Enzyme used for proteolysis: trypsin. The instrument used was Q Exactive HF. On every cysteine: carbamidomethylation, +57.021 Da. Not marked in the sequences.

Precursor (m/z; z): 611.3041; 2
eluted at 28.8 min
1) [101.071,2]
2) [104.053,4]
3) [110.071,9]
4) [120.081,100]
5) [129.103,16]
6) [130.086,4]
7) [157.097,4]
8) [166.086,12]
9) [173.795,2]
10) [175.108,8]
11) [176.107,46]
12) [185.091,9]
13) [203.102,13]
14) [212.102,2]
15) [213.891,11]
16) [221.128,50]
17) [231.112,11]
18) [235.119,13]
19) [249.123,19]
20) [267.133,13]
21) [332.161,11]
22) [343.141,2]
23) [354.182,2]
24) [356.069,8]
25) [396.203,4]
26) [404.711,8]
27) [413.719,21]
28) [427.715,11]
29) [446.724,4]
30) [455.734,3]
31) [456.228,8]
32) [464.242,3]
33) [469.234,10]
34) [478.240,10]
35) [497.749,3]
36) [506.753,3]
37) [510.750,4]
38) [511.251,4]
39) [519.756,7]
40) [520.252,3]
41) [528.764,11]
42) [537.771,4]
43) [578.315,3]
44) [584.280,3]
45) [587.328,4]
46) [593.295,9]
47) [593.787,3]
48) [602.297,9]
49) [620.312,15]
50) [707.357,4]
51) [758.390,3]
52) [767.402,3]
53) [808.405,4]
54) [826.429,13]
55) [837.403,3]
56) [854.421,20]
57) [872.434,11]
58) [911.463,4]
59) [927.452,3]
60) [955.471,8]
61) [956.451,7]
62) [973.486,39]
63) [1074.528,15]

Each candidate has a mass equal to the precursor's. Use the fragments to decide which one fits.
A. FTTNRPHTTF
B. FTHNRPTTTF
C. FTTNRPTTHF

Answer: A, FTTNRPHTTF.

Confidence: secure
Peak identities: 166.086 -> y1, 267.133 -> y2, 602.297 -> y5, 758.390 -> y6, 872.434 -> y7, 973.486 -> y8, 1074.528 -> y9, 537.771 -> y9^2, 249.123 -> b2, 620.312 -> b5, 854.421 -> b7, 427.715 -> b7^2, 955.471 -> b8, 478.240 -> b8^2, 528.764 -> b9^2, 584.280 -> y5-18, 956.451 -> y8-17, 231.112 -> b2-18, 332.161 -> b3-18, 837.403 -> b7-17, 469.234 -> b8-18^2, 519.756 -> b9-18^2, 520.252 -> b9-17^2, 221.128 -> a2, 826.429 -> a7, 175.108 -> int. TT-28, 185.091 -> int. TT-18, 203.102 -> int. TT, 235.119 -> int. PH, 110.071 -> imm H, 120.081 -> imm F